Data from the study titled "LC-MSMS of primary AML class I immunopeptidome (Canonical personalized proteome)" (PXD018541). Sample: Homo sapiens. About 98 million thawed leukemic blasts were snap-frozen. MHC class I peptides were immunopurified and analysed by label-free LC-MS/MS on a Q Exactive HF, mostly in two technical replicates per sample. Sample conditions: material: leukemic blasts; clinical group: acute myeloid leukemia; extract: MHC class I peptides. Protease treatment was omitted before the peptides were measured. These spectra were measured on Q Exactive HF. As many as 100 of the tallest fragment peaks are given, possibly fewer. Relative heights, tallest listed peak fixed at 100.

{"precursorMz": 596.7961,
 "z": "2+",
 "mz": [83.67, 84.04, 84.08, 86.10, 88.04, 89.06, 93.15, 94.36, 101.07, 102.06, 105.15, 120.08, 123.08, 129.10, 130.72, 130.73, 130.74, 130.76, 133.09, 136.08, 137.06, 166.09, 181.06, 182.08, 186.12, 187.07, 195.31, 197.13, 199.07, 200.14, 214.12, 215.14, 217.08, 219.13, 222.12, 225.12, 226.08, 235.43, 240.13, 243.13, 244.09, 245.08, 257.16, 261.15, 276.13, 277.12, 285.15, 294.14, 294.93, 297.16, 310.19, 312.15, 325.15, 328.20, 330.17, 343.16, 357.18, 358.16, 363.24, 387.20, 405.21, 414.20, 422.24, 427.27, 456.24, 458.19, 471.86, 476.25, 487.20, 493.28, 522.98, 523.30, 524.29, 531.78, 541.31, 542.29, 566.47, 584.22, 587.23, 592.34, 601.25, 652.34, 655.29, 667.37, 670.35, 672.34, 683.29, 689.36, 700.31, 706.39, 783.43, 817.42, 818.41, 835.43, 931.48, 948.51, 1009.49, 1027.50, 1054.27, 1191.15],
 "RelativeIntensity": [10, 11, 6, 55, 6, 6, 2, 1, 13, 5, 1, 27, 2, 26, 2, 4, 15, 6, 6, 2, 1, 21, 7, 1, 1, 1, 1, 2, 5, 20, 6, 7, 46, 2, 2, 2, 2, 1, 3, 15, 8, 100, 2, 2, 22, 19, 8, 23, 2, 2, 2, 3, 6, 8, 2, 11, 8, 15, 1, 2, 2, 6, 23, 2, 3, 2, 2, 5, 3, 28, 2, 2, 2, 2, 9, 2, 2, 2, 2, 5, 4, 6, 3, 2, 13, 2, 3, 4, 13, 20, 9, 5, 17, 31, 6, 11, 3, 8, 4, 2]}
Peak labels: {"y1 +F": 166.09, "y2 +Q": 294.14, "y3 +K": 422.24, "y4 +A": 493.28, "y5 +V": 592.34, "y6 +N": 706.39, "y7 +E": 835.43, "y8 +I": 948.51, "b2 +DE": 245.08, "b3 +I": 358.16, "b4 +E": 487.20, "b5 +N": 601.25, "b6 +V": 700.31, "b9 +AKQ": 1027.50, "y2-H2O": 276.13, "y2-NH3": 277.12, "y3-NH3": 405.21, "y4-NH3": 476.25, "y6-NH3": 689.36, "y7-H2O": 817.42, "y7-NH3": 818.41, "y8-NH3": 931.48, "b5-NH3": 584.22, "b6-NH3": 683.29, "b9-H2O": 1009.49, "a1": 88.04, "a2": 217.08, "a3": 330.17, "int(NV-CO)": 186.12, "int(AK)": 200.14, "int(NV)": 214.12, "int(EI-CO)": 215.14, "int(EI-H2O)": 225.12, "int(EN-H2O)": 226.08, "int(EI)": 243.13, "int(EN)": 244.09, "int(KQ)": 257.16, "int(NVA)": 285.15, "int(ENV-H2O)": 325.15, "int(AKQ)": 328.20, "int(ENV)": 343.16, "int(IEN)": 357.18, "int(ENVA)": 414.20, "int(VAKQ)": 427.27, "int(IENV)": 456.24, "immonium E-H2O": 84.04, "immonium K-NH3": 84.08, "immonium L/I": 86.10, "immonium Q": 101.07, "immonium E": 102.06, "immonium F": 120.08}
Top candidate: DEIENVAKQF, 0.99
PTMs: none | Molecular formula: C52H81N13O19 | Calculated monoisotopic mass: 1191.5772 Da | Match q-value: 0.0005 | Protein match: N-acylneuraminate cytidylyltransferase (CMAS, Q8NFW8) | Species: Homo sapiens | Measured neutral mass: 1191.578 Da | Order not fixed by the main ion series: D1-E2